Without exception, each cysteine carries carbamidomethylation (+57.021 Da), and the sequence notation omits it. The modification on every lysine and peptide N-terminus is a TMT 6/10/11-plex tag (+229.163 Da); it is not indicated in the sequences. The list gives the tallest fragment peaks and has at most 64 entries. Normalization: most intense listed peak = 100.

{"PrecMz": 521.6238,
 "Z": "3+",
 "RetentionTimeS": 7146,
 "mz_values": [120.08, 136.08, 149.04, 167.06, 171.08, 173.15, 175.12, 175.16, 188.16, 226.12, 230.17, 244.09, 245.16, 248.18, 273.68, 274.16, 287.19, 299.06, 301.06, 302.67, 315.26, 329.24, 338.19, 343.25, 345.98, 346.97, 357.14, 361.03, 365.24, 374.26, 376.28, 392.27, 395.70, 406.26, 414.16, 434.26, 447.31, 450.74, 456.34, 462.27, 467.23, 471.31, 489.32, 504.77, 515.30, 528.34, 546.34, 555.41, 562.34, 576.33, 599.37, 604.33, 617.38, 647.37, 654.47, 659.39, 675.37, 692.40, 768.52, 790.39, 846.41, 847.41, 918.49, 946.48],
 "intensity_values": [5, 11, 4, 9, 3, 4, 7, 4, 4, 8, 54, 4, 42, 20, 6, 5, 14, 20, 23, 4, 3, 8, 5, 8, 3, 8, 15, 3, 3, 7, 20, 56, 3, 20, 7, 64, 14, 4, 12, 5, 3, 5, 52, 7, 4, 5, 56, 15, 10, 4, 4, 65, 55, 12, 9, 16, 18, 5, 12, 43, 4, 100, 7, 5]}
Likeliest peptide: GFP[Oxidation]GADGVAGP[Oxidation]K
Chance of being right: 0.75
Assignments: 376.28: y1 +K, 489.32: y2 +P[Oxidation], 245.16: y2++, 546.34: y3 +G, 273.68: y3++, 617.38: y4 +A, 287.19: b1 +G, 434.26: b2 +F, 604.33: b4 +P[Oxidation]G, 675.37: b5 +A, 790.39: b6 +D, 847.41: b7 +G, 946.48: b8 +V, 471.31: y2-H2O, 528.34: y3-H2O, 599.37: y4-H2O, 406.26: a2, 576.33: a4, 647.37: a5, 918.49: a8, 171.08: int. P[Oxidation]G, 244.09: int. GAD, 357.14: int. P[Oxidation]GAD, 414.16: int. P[Oxidation]GADG, 120.08: imm. F, 230.17: whole tag

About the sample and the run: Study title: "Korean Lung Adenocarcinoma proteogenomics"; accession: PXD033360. Sampled organism(s): Homo sapiens. Sample conditions: material: lung tissue; clinical group: never-smoker lung adenocarcinoma without EGFR or ALK alteration; extract: tryptic peptides, high-pH reversed-phase fraction, global proteome; fraction: 20. Digestion of the proteins employed trypsin. Run on Q Exactive, fragmented with HCD.